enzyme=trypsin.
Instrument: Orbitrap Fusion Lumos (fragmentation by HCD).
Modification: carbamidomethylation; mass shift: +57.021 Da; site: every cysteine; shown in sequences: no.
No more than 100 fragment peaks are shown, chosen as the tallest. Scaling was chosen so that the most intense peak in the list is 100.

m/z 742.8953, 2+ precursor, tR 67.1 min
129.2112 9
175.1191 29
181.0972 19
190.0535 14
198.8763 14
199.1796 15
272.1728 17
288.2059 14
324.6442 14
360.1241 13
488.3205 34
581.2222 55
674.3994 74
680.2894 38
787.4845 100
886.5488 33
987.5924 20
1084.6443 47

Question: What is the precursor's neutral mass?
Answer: 1483.776 Da = 2 × (m/z − 1.00728).

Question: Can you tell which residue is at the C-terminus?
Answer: R = arginine.

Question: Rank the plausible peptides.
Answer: [Gln->pyro-Glu]-QSSDPTVLWSLIR
Posterior probability: 90%

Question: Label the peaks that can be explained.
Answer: 787.4845 = y6, 674.3994 = y5, 581.2222 = b6-H2O, 1084.6443 = y9, 680.2894 = b7-H2O, 488.3205 = y4, 886.5488 = y7, 175.1191 = y1, 987.5924 = y8, 288.2059 = y2

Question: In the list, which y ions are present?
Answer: y1, y2, y4, y5, y6, y7, y8 and y9.

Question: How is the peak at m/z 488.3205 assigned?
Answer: The ion y4 accounts for m/z 488.3205: the last 4 residues (SLIR), charge 1+.

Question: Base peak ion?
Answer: Assignment for m/z 787.4845: y6, i.e. the last 6 residues (LWSLIR), charge 1+.